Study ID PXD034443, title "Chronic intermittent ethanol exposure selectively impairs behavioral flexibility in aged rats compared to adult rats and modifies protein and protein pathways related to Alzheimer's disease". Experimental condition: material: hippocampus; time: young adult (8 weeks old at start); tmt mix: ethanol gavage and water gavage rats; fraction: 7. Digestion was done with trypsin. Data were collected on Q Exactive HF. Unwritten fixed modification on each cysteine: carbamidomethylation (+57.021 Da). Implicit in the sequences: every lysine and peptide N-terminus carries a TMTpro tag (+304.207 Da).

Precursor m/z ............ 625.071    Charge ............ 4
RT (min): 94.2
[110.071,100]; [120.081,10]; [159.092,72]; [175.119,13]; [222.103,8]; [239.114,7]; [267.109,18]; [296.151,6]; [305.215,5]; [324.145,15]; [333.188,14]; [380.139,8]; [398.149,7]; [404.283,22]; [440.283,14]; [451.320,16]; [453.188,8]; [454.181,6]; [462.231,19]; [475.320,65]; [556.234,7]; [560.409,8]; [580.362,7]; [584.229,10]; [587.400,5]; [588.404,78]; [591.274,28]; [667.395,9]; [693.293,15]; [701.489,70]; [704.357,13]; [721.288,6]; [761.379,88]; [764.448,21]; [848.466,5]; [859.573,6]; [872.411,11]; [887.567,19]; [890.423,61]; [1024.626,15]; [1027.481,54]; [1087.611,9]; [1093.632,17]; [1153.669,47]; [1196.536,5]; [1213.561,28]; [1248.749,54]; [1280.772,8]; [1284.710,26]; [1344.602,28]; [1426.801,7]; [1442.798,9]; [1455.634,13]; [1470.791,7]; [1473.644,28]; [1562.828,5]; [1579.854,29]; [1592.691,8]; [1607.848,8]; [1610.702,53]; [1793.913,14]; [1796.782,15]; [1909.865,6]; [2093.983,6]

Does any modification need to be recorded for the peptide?
Negative.

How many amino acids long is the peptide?
18 amino acid residues.

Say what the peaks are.
y1 +R 175.119, y3 +AS 333.188, y4 +E 462.231, y5 +E 591.274, y6 +L 704.357, y7 +G 761.379, y8 +E 890.423, y9 +H 1027.481, y10 +W 1213.561, y11 +M 1344.602, y12 +E 1473.644, y13 +H 1610.702, y14 +W 1796.782, y15 +L 1909.865, y17 +AI 2093.983, b1 +V 404.283, b2 +A 475.320, b3 +I 588.404, b4 +L 701.489, b5 +W 887.567, b6 +H 1024.626, b7 +E 1153.669, b8 +M 1284.710, b9 +W 1470.791, b10 +H 1607.848, b12 +EG 1793.913, y8-H2O 872.411, y10-NH3 1196.536, y12-H2O 1455.634, y13-H2O 1592.691, a3 560.409, a5 859.573, a9 1442.798, a10 1579.854, internal-HE-CO 239.114, internal-HE 267.109, internal-WH-CO 296.151, internal-WH 324.145, internal-HEM-H2O 380.139, internal-HEM 398.149, internal-WHE 453.188, internal-WHEM 584.229, immonium H 110.071, immonium W 159.092, intact tag 305.215

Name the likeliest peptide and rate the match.
1) VAILWHEMWHEGLEEASR (99%)

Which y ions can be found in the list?
y1, y3, y4, y5, y6, y7, y8, y9, y10, y11, y12, y13, y14, y15 and y17.

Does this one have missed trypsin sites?
Zero.

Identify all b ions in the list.
b1, b2, b3, b4, b5, b6, b7, b8, b9, b10 and b12.

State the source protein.
Serine/threonine-protein kinase mTOR (Mtor, P42346), residues 2019 to 2036.